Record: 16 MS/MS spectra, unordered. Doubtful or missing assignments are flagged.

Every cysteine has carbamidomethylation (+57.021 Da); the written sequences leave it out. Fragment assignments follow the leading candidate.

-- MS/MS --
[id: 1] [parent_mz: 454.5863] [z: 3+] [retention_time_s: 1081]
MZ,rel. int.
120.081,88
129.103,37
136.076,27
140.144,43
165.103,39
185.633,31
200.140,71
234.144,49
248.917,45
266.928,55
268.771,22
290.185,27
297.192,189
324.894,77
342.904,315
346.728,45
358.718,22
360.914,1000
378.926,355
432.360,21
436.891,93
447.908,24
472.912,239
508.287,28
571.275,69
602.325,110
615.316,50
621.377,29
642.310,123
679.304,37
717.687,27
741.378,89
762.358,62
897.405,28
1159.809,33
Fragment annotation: y2 +SK (234.144); y5 +SSY (571.275); y6 +A (642.310); y7 +V (741.378); b4 (508.287); b5 +I (621.377); y1-H2O (129.103); imm Y (136.076)
Suggested sequence: HKELIVASSYSK (0.90)
Chemical formula: C61H100N16O19 | Observed mass: 1360.737 Da | Order not fixed by the main ion series: H1-L4, S8-Y10, S11-K12

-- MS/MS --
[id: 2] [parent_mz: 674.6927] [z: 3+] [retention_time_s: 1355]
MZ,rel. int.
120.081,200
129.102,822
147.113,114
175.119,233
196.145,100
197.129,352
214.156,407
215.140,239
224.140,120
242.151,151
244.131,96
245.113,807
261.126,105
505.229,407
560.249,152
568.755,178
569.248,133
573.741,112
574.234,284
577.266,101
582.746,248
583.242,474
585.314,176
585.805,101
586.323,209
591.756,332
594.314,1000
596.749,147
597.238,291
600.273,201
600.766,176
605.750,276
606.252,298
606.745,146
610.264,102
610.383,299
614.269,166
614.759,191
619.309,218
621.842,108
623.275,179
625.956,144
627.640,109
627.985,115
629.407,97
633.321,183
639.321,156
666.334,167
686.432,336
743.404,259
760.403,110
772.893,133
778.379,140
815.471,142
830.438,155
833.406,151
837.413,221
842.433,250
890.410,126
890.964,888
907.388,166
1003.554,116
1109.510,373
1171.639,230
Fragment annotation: y1 +R (175.119); y6 (629.407); y7 +G (686.432); y8 +E (815.471); y10 +ST (1003.554); y12 +PA (1171.639); y12 2+ (586.323); y17 2+ (842.433); y18 2+ +P (890.964); y18 3+ (594.314); b2 +QL (242.151); b2-H2O (224.140); b8-H2O (833.406); a2 (214.156)
Suggested sequence: QLPPADQTPASTEGGGVLKR (0.90)
Chemical formula: C86H144N26O30 | Observed mass: 2021.056 Da | Order not fixed by the main ion series: Q1-L2, P4-T8, P9-A10, S11-T12, G15-K19

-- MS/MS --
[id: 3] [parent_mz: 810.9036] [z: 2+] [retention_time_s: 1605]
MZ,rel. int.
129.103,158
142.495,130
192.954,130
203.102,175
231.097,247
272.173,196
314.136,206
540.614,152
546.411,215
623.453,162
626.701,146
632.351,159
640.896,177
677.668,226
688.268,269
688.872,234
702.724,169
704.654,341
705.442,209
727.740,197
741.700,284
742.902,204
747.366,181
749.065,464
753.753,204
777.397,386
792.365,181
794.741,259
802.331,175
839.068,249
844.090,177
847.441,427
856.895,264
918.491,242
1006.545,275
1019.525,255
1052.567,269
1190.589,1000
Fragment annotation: y2 +PR (272.173); y6 (632.351); y8 +SQ (847.441); y10 +TA (1019.525); y12 +GN (1190.589); b2 +TE (231.097); b3-H2O (314.136); a2 (203.102)
Suggested sequence: TETVGNTASQAAAFPR (0.90)
Chemical formula: C68H109N21O25 | Observed mass: 1619.793 Da | Order not fixed by the main ion series: T1-E2, T3-V4, G5-N6, T7-A8, S9-Q10, A11-F14, P15-R16

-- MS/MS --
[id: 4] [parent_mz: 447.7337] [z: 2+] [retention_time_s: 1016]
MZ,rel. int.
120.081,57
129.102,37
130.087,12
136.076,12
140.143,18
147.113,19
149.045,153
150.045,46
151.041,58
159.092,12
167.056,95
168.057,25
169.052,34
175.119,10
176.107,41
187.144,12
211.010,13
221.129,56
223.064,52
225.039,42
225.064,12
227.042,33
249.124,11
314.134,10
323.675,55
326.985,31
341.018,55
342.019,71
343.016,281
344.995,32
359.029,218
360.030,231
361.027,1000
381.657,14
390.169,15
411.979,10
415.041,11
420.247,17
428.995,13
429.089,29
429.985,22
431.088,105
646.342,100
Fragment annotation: y1 +K (147.113); y4 +SVS (420.247); y6 +PE (646.342); y6 2+ (323.675); b2 +FT (249.124); y1-H2O (129.102); y1-NH3 (130.087); a2 (221.129); imm F (120.081)
Suggested sequence: FTPESVSK (0.90)
Chemical formula: C40H63N9O14 | Observed mass: 893.453 Da | Order not fixed by the main ion series: F1-T2, P3-E4, S5-S7

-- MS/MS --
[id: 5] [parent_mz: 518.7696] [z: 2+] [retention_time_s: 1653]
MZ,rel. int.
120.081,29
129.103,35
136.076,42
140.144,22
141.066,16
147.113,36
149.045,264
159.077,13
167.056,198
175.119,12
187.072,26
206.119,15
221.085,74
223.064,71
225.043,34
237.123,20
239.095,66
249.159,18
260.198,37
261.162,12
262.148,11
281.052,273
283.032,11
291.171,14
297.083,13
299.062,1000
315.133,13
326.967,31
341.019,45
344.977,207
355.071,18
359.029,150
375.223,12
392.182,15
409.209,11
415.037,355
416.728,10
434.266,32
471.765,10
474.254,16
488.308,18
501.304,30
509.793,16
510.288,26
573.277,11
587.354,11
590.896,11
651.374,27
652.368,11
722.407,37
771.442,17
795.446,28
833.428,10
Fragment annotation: y1 +K (147.113); y2 +I (260.198); y3 +D (375.223); y4 +I (488.308); y5 +Y (651.374); y6 +A (722.407); b2 +AD (187.072); b3 +Q (315.133); y1-H2O (129.103); y7-H2O 2+ (416.728); y8-H2O 2+ (474.254); a2 (159.077); imm Y (136.076)
Suggested sequence: ADQAYIDIK (0.90)
Chemical formula: C46H73N11O16 | Observed mass: 1035.525 Da | Order not fixed by the main ion series: A1-D2

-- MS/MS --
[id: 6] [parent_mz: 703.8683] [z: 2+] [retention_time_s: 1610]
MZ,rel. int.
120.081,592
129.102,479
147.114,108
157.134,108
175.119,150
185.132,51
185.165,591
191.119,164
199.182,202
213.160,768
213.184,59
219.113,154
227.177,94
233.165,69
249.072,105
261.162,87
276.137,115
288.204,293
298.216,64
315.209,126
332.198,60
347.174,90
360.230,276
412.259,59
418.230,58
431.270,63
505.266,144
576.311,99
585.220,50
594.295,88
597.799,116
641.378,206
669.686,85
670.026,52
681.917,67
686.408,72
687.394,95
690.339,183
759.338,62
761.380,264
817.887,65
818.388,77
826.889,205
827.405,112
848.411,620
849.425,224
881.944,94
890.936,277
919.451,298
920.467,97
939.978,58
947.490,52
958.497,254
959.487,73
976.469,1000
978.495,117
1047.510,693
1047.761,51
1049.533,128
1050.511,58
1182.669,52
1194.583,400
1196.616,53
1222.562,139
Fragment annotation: y1 +K (147.114); y4 +EAA (418.230); y5 +S (505.266); y7 +NA (690.339); y8 +A (761.380); y9 +S (848.411); y10 +A (919.451); y11 +G (976.469); y12 +A (1047.510); y13 +F (1194.583); y13 2+ (597.799); b2 +VL (213.160); b3 +F (360.230); b4 +A (431.270); y1-H2O (129.102); a2 (185.165); internal FA-CO (191.119); internal FA (219.113); internal LF-CO (233.165); internal LF (261.162); internal FAG (276.137); internal LFA (332.198); internal FAGA (347.174); imm F (120.081)
Suggested sequence: VLFAGASANASEAAK (0.99)
Chemical formula: C61H99N17O21 | Observed mass: 1405.722 Da | Order not fixed by the main ion series: V1-L2, N9-A10, E12-A14

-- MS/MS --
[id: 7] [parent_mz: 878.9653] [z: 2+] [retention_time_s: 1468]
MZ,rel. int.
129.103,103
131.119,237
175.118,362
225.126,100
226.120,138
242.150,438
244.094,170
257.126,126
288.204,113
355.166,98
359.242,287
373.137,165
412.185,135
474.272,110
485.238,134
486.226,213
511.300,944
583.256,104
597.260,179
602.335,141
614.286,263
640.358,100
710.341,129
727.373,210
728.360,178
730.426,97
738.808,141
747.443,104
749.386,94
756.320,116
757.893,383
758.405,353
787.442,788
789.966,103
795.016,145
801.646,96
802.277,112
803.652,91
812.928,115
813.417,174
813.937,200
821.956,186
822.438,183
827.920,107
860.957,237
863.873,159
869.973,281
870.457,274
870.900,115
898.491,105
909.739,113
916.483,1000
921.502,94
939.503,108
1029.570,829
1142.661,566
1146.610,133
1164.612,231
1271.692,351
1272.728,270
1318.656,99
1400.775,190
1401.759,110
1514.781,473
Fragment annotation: y1 +R (175.118); y2 +L (288.204); y3 +A (359.242); y4 +D (474.272); y5 +Q (602.335); y6 +K (730.426); y7 +G (787.442); y8 +E (916.483); y9 +I (1029.570); y10 +L (1142.661); y11 +E (1271.692); y13 +NE (1514.781); y13 2+ (757.893); b2 +LQ (242.150); b4 +NE (485.238); b5 +E (614.286); b6 +L (727.373); y8-H2O (898.491); y13-NH3 2+ (749.386); y14-H2O 2+ (812.928); y14-NH3 2+ (813.417); b2-NH3 (225.126); b5-NH3 (597.260); b6-NH3 (710.341); b7-H2O (822.438); internal NE (244.094); internal NEE (373.137)
Suggested sequence: LQNEELIEGKQDALR isolated at M+1 (0.90)
Chemical formula: C74H126N22O27 | Observed mass: 1755.916 Da (M+1 peak) | Order not fixed by the main ion series: L1-Q2, N3-E4

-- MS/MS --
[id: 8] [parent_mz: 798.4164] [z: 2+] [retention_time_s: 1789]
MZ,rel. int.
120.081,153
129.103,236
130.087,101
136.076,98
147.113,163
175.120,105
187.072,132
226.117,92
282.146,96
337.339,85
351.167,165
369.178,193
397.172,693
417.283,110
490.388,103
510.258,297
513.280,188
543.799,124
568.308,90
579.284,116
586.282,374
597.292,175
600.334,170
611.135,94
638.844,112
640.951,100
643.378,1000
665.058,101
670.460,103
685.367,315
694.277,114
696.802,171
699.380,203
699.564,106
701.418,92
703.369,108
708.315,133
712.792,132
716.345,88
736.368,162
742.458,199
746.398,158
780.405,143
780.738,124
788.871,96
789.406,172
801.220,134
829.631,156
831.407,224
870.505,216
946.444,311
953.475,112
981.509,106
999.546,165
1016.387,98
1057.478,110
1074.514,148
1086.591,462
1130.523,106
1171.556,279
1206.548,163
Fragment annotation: y1 +K (147.113); y4 +AAK (417.283); y6 +PE (643.378); y7 +V (742.458); y8 +Q (870.505); y9 +E (999.546); y10 +S (1086.591); y10 2+ (543.799); y11 2+ +L (600.334); b3 +(-17.03)-QVA (282.146); b4 +D (397.172); b5 +L (510.258); b6 +S (597.292); b9 +EQV (953.475); y1-H2O (129.103); y1-NH3 (130.087); b6-H2O (579.284); b7-H2O (708.315); a4 (369.178); precursor-H2O 2+ (789.406); internal AD (187.072)
Suggested sequence: (-17.03)-QVADLSEQVPEAAKK (0.99)
Chemical formula: C69H114N18O25 | Observed mass: 1594.818 Da | Order not fixed by the main ion series: Q1-A3, P10-E11, A12-K14

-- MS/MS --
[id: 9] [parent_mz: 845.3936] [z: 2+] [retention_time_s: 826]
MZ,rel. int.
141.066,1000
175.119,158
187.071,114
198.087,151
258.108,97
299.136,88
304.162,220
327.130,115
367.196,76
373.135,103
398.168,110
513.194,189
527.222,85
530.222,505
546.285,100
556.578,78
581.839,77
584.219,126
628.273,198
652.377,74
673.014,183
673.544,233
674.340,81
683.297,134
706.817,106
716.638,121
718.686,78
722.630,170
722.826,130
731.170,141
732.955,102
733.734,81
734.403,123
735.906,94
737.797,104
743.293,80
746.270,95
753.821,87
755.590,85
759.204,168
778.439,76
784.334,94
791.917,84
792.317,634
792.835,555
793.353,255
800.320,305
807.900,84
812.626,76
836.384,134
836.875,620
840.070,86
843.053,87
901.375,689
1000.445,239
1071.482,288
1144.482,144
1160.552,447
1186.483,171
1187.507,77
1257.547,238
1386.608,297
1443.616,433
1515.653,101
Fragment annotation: y1 +R (175.119); y2 +E (304.162); y4 +IE (546.285); y10 (1160.552); b4 (530.222); b10 (1144.482); b11 +I (1257.547); b12 +E (1386.608); b13 +E (1515.653); b3-NH3 (398.168); b4-NH3 (513.194); precursor-H2O 2+ (836.384); precursor-NH3 2+ (836.875)
Suggested sequence: REEDSQAQAEIEER (0.90)
Chemical formula: C66H108N22O30 | Observed mass: 1688.773 Da | Order not fixed by the main ion series: R1-D4, S5-E10

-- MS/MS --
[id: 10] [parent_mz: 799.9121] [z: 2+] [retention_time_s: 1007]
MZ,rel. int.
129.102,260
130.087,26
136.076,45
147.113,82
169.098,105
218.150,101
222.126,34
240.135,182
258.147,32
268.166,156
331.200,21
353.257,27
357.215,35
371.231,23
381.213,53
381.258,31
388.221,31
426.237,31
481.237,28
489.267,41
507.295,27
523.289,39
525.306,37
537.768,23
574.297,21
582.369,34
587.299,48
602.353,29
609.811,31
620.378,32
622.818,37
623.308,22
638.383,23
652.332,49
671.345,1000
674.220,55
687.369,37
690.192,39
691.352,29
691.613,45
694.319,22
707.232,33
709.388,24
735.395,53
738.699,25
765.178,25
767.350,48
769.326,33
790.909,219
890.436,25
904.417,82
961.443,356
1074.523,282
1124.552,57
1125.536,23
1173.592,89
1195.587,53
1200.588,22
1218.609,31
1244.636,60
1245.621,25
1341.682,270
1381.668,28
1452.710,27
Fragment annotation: y1 +K (147.113); y2 +A (218.150); y3 +Y (381.213); y5 +AA (523.289); y6 +E (652.332); y7 +D (767.350); y8 +H (904.417); y9 +G (961.443); y10 +L (1074.523); y10 2+ (537.768); y11 +V (1173.592); y11 2+ (587.299); y12 +A (1244.636); y12 2+ (622.818); y13 +P (1341.682); y13 2+ (671.345); y14 2+ +K (735.395); b2 +EK (258.147); b4 +PA (426.237); b5 +V (525.306); b6 +L (638.383); b11 2+ (574.297); b12 +A (1218.609); b12 2+ (609.811); b13 +Y (1381.668); b13 2+ (691.352); b14 +A (1452.710); y1-H2O (129.102); y1-NH3 (130.087); b2-H2O (240.135); b5-H2O (507.295); b6-H2O (620.378); b12-H2O (1200.588); precursor-H2O 2+ (790.909); internal PA (169.098); internal PAV (268.166); imm Y (136.076)
Suggested sequence: EKPAVLGHDEAAYAK (0.99)
Chemical formula: C71H111N19O23 | Observed mass: 1597.810 Da | Order not fixed by the main ion series: none

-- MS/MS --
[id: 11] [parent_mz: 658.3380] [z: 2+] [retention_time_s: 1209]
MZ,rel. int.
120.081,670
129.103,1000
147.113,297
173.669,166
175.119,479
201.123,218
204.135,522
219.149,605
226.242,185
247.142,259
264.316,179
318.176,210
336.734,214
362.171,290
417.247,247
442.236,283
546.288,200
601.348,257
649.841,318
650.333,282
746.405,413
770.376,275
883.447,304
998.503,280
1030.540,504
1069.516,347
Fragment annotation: y1 +K (147.113); y2 +G (204.135); y3 +N (318.176); y4 +V (417.247); y5 +E (546.288); y7 +TV (746.405); y8 +H (883.447); y8 2+ (442.236); y10 +DA (1069.516); b2 +FV (247.142); b3 +D (362.171); b7 (770.376); b9 +EV (998.503); y1-H2O (129.103); a2 (219.149); internal TV (201.123); imm F (120.081)
Suggested sequence: FVDAHTVEVNGK (0.99)
Chemical formula: C58H90N16O19 | Observed mass: 1314.661 Da | Order not fixed by the main ion series: F1-V2, T6-V7

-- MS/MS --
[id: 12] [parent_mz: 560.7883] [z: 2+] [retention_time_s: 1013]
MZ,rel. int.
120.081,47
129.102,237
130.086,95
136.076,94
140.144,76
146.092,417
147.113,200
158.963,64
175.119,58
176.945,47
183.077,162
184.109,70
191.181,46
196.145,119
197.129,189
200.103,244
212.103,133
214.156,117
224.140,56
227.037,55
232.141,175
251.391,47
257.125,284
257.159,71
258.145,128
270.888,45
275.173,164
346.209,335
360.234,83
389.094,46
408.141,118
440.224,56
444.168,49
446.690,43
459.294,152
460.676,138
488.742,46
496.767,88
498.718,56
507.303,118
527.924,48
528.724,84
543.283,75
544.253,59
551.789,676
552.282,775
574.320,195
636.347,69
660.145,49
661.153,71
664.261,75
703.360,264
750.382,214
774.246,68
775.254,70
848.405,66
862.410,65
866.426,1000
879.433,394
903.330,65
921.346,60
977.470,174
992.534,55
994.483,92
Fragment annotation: y1 +R (175.119); y2 +G (232.141); y3 +K (360.234); y4 +F (507.303); y5 +E (636.347); y6 +N (750.382); y7 +E (879.433); y7 2+ (440.224); y8 +L (992.534); y8 2+ (496.767); y7-NH3 (862.410); b2-H2O (224.140); a2 (214.156); precursor-H2O 2+ (551.789); precursor-NH3 2+ (552.282); imm F (120.081)
Suggested sequence: QLENEFKGR (0.99)
Chemical formula: C48H77N15O16 | Observed mass: 1119.562 Da | Order not fixed by the main ion series: none

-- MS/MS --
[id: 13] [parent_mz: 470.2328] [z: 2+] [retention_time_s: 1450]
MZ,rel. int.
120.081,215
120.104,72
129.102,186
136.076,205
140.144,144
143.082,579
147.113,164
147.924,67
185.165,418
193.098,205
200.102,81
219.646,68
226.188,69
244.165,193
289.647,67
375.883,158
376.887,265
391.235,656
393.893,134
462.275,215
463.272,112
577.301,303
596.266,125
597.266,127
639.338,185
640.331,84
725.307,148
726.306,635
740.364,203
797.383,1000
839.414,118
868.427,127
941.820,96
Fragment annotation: y1 +K (147.113); y3 +PF (391.235); y4 +A (462.275); y5 +D (577.301); y6 +Y (740.364); y7 +G (797.383); y8 +A (868.427); b2 +AA (143.082); b3 +G (200.102); y1-H2O (129.102); imm F (120.081); imm Y (136.076)
Suggested sequence: AAGYDAPFK (0.99)
Chemical formula: C44H62N10O13 | Observed mass: 938.451 Da | Order not fixed by the main ion series: P7-F8

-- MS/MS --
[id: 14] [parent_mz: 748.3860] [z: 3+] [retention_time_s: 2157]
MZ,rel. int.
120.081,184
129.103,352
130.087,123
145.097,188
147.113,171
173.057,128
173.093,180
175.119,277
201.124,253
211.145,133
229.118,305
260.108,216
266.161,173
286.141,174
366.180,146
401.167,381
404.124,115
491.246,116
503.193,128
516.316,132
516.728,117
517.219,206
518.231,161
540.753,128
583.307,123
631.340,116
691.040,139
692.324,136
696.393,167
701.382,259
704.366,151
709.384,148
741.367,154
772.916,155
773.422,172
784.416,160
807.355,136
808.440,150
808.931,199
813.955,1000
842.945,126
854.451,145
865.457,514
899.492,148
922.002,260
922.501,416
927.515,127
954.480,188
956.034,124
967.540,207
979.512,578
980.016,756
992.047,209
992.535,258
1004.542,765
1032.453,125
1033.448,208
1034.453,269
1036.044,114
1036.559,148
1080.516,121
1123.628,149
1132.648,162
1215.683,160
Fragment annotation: y1 +K (147.113); y4 +QQI (516.316); y5 +D (631.340); y8 +PYL (1004.542); y9 +K (1132.648); y12 2+ +FQH (772.916); y13 2+ +A (808.440); y14 2+ +N (865.457); y15 2+ +L (922.002); y16 2+ +D (979.512); y17 2+ +I (1036.044); y17 3+ (691.040); b2 +GD (173.057); b3 +I (286.141); b4 +D (401.167); y1-H2O (129.103); y1-NH3 (130.087); b13-H2O 2+ (741.367); imm F (120.081); y12 2+ M+1 (773.422); y15 2+ M+1 (922.501); y16 2+ M+1 (980.016)
Suggested sequence: GDIDLNAFQHKPYLDQQIK (0.99)
Chemical formula: C101H155N27O31 | Observed mass: 2242.136 Da | Order not fixed by the main ion series: G1-D2, F8-H10, P12-L14, Q16-I18

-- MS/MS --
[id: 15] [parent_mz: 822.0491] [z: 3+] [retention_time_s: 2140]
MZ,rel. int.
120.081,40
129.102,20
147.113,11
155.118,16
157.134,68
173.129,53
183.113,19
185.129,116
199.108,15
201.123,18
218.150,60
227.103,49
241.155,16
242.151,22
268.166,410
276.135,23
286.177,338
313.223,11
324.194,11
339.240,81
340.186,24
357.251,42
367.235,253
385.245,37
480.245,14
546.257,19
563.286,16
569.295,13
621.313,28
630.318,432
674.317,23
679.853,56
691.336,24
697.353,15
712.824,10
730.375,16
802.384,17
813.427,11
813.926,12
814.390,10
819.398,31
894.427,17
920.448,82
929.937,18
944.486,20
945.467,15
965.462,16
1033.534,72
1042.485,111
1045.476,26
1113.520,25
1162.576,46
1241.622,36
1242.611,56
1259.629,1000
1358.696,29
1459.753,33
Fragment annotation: y17 2+ (894.427); y18 2+ +A (929.937); y19 2+ +A (965.462); y20 2+ +C (1045.476); b3 +AGF (276.135); imm F (120.081)
Suggested sequence: AGFVCAASSLGGGAHESSLCEQLR (0.60)
Observed mass: 2463.125 Da

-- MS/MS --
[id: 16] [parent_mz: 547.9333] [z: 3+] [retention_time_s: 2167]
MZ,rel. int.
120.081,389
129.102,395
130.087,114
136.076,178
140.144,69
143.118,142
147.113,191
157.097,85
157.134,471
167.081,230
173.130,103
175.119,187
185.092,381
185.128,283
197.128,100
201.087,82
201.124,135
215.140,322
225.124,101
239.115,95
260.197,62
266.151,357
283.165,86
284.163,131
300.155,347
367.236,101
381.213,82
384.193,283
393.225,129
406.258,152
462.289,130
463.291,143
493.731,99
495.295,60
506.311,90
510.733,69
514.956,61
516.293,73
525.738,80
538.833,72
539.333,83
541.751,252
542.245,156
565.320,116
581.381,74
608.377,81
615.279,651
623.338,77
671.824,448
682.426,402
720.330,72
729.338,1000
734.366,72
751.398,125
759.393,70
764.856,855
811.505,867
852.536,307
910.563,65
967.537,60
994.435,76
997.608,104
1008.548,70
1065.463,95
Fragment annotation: y1 +R (175.119); y4 +RFS (565.320); y4 2+ (283.165); y6 2+ +SD (384.193); y9 2+ +AED (541.751); y10 2+ +F (615.279); y11 2+ +L (671.824); y12 2+ +D (729.338); y13 2+ +A (764.856); b2 +IA (185.128); b3 +D (300.155); y8-NH3 (994.435); y9-NH3 (1065.463); y12-H2O 2+ (720.330); a2 (157.134); internal AE (201.087); imm F (120.081)
Suggested sequence: IADLFAEDSDRFSR (0.99)
Chemical formula: C71H108N20O25 | Observed mass: 1640.778 Da | Order not fixed by the main ion series: A6-D8, S9-D10, R11-S13

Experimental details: Proteolytic enzyme: trypsin. Instrument: LTQ Orbitrap Elite, HCD.